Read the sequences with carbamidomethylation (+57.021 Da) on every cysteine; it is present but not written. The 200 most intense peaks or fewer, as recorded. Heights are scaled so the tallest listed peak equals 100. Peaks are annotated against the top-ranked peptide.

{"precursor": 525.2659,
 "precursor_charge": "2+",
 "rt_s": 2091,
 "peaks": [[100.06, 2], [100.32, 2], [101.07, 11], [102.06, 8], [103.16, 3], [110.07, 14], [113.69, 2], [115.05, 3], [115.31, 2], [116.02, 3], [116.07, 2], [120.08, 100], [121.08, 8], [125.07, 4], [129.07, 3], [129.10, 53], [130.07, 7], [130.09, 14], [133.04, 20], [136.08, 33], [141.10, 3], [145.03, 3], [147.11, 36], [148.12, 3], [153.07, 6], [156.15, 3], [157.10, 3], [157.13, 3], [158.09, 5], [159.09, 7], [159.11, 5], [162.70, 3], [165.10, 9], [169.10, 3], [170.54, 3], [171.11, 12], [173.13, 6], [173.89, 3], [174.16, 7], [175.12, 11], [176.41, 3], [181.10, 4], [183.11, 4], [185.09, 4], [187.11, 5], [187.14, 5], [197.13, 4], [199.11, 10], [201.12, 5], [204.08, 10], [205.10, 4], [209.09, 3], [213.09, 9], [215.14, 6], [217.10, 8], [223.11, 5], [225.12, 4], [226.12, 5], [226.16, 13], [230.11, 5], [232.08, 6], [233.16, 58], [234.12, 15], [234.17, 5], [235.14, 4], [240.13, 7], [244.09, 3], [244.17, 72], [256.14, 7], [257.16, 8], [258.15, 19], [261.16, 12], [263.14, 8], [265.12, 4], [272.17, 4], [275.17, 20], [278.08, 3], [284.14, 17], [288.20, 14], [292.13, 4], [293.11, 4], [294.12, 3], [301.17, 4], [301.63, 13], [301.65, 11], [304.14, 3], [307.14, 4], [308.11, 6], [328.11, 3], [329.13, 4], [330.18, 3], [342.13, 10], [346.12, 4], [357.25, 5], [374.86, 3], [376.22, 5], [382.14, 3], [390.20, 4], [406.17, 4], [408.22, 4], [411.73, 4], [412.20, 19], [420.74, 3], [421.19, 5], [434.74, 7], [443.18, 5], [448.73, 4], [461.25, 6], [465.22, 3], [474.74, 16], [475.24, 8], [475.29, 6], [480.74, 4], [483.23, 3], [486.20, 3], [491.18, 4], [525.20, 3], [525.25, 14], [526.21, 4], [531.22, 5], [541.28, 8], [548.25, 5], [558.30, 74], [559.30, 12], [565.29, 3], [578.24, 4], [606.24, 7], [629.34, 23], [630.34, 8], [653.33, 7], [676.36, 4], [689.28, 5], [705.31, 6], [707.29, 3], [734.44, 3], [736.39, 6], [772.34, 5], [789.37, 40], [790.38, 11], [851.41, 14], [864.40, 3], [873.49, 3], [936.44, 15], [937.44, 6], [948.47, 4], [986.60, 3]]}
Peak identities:
imm. Q	101.07
imm. F	120.08
imm. F+i	121.08
y1-18	129.10
y1-17	130.09
imm. C(cam)	133.04
y1	147.11
y1+i	148.12
imm. W	159.09
a2	233.16
a2+i	234.17
y2-18	257.16
y2-17	258.15
b2	261.16
y2	275.17
CAP internal	329.13
PWQ internal	412.20
b3	421.19
y3	461.25
APWQ internal	483.23
y4-17	541.28
y4	558.30
y4+i	559.30
y5	629.34
y5+i	630.34
y6-17	772.34
y6	789.37
y6+i	790.38
y7	936.44
y7+i	937.44
Best hit: IFCAPWQK (confidence 0.99)
Chemical formula: C50H72N12O11S; Theoretical neutral mass: 1048.5164 Da; Mass error: +0.8 ppm; Intensity explained: 46%; Bond coverage: 7 of 7

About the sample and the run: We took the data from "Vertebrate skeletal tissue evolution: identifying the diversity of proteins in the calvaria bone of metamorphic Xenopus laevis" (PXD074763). The sample originates from Xenopus laevis. Experimental condition: material: calvaria bone (frontoparietal); time: stage NF60 (metamorphic tadpole). Protein digestion was performed with trypsin. Tandem mass spectra were obtained on Q Exactive HF-X by means of HCD fragmentation.